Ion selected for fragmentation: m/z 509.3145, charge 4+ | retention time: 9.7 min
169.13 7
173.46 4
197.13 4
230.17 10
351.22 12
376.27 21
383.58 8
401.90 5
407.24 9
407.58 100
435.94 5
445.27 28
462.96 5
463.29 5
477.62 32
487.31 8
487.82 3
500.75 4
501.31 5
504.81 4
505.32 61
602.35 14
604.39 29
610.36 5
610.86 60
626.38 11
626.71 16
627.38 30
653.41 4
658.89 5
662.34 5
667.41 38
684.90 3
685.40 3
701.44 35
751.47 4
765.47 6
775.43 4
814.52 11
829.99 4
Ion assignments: 169.13 internal PV-CO; 197.13 internal PV; 230.17 intact tag; 351.22 y4++; 376.27 y1+; 407.58 b6+++; 445.27 b7+++; 477.62 b8+++; 487.31 y2-H2O+; 504.81 precursor-H2O++++; 505.32 y2+; 602.35 b6-NH3++; 604.39 y3+; 610.86 b6++; 658.89 b7-NH3++; 667.41 b7++; 701.44 y4+; 765.47 b9++; 814.52 y5+; 829.99 b10++
Possible identities:
#1 [TMT6plex]-K[TMT6plex]HRPQDLPVEK[TMT6plex] (confidence 99%)
Formula: C83[13C]12H159N22[15N]3O23 | Precursor mass error: -3.2 ppm | Share of listed intensity explained: 78% | Backbone bonds with an ion: 5 of 10 | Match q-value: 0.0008 | Organism: Chaetomium thermophilum | Neutral mass: 2033.229 Da | Stretches of unproven order: K1-D6

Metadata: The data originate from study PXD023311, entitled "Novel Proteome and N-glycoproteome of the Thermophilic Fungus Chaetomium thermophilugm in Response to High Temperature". The sample analysed here came from Thermochaetoides thermophila. Experimental condition: strain: CGMCC 3.17990; material: mycelium; medium: CCM medium; time: 3 days growth; temperature: 30, 50 and 55 °C mixed in one TMT set; fraction: 12. Protease: trypsin. Note that the data were acquired on Q Exactive Plus with HCD fragmentation.